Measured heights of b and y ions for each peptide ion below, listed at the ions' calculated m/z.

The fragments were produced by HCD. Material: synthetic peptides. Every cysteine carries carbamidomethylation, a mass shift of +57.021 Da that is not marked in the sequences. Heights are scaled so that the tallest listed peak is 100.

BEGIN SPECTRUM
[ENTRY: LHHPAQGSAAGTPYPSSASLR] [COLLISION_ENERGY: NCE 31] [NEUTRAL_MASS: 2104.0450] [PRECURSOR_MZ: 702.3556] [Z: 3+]
m/z;Height;label
175.119;89;y1
243.135;12;b4++
251.150;12;b2
267.156;3;y5++
288.203;10;y2
342.682;4;b6++
359.198;30;y7++
388.209;22;b3
414.709;11;b8++
440.730;3;y8++
446.272;3;y4
450.228;14;b9++
485.262;5;b4
485.746;15;b10++
514.257;24;b11++
556.299;7;b5
564.781;6;b12++
684.358;100;b6
717.389;59;y7
743.365;4;b15++
828.411;4;b8
880.452;12;y8
899.448;8;b9
970.485;5;b10
977.505;64;y9
1027.507;9;b11
1128.554;7;b12
1135.574;6;y11
1388.671;2;b14
END SPECTRUM

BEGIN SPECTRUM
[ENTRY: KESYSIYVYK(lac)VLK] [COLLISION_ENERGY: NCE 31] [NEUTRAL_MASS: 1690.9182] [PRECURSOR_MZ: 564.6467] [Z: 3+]
m/z;Height;label
147.113;77;y1
258.145;13;b2
260.197;20;y2
298.140;9;b5++
354.682;3;b6++
359.265;27;y3
361.726;16;y5++
411.260;13;y6++
492.792;6;y7++
508.240;15;b4
559.381;38;y4
567.279;5;b9++
595.272;46;b5
674.382;28;y10++
708.356;75;b6
722.445;100;y5
773.414;4;b12++
821.513;56;y6
871.420;34;b7
970.488;10;b8
984.576;41;y7
1333.667;3;b10
END SPECTRUM

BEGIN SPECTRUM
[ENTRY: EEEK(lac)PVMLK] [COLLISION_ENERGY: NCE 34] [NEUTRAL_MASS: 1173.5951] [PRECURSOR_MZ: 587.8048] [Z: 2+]
m/z;Height;label
147.113;1;y1
294.183;1;y5++
391.237;1;y3
490.306;2;y4
587.359;100;y5
END SPECTRUM

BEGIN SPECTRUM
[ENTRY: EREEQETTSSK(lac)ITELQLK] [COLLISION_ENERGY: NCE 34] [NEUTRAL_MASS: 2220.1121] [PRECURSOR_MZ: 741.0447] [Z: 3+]
m/z;Height;label
147.113;17;y1
260.197;19;y2
286.151;2;b2
388.255;14;y3
401.172;3;b6++
415.194;5;b3
422.761;2;y7++
451.696;6;b7++
501.340;24;y4
544.236;10;b4
545.736;2;b9++
630.382;21;y5
672.295;21;b5
731.430;100;y6
796.376;3;b13++
801.337;31;b6
844.514;71;y7
902.385;15;b7
1003.433;15;b8
1044.630;19;y8
1090.465;13;b9
1131.662;20;y9
1177.497;30;b10
1218.694;15;y10
1319.742;6;y11
1377.613;17;b11
1490.697;3;b12
END SPECTRUM

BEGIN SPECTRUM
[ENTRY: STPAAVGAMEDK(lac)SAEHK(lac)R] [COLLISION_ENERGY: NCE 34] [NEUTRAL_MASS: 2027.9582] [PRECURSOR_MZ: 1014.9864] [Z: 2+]
m/z;Height;label
175.119;39;y1
189.087;12;b2
286.140;15;b3
357.177;28;b4
375.235;22;y2
428.214;37;b5
512.294;52;y3
641.337;14;y4
712.374;29;y5
751.849;13;y12++
799.406;33;y6
836.902;9;y14++
999.522;76;y7
1114.549;25;y8
1243.591;21;y9
1374.632;36;y10
1445.669;24;y11
1502.690;100;y12
1601.759;32;y13
1672.796;10;y14
END SPECTRUM

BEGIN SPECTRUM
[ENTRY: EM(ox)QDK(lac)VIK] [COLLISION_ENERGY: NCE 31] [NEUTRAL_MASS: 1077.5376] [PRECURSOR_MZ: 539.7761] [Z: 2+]
m/z;Height;label
147.113;100;y1
260.197;47;y2
277.085;8;b2
359.265;19;y3
401.737;2;y6++
405.144;4;b3
475.255;9;y7++
559.381;23;y4
674.408;42;y5
720.287;9;b5
802.467;53;y6
932.439;1;b7
949.502;4;y7
END SPECTRUM

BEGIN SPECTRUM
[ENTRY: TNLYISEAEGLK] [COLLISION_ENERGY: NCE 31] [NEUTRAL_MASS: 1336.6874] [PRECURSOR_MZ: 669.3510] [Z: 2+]
m/z;Height;label
147.113;63;y1
216.098;100;b2
260.197;17;y2
317.218;11;y3
329.182;40;b3
367.190;3;y7++
446.261;7;y4
492.245;3;b4
517.298;13;y5
646.341;7;y6
733.373;48;y7
846.457;50;y8
1009.520;56;y9
1122.604;14;y10
END SPECTRUM

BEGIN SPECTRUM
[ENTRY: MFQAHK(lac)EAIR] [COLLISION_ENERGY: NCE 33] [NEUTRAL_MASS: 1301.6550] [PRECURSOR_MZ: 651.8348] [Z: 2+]
m/z;Height;label
175.119;56;y1
279.116;23;b2
288.203;6;y2
359.240;20;y3
407.175;24;b3
413.233;36;y6++
448.751;17;y7++
478.212;9;b4
488.283;27;y4
512.780;12;y8++
586.315;44;y9++
688.399;76;y5
825.458;91;y6
896.495;100;y7
944.429;8;b7
1015.467;8;b8
1024.553;56;y8
1171.622;16;y9
END SPECTRUM

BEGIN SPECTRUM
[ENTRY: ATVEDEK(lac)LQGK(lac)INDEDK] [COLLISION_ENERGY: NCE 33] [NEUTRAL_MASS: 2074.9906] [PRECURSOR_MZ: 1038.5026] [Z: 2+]
m/z;Height;label
147.113;9;y1
173.092;7;b2
262.140;18;y2
391.182;17;y3
401.203;12;b4
506.209;19;y4
516.230;14;b5
620.252;65;y5
645.273;11;b6
733.336;56;y6
845.389;11;b7
933.452;17;y7
990.474;100;y8
1118.532;37;y9
1231.616;66;y10
1431.733;27;y11
1675.802;13;y13
END SPECTRUM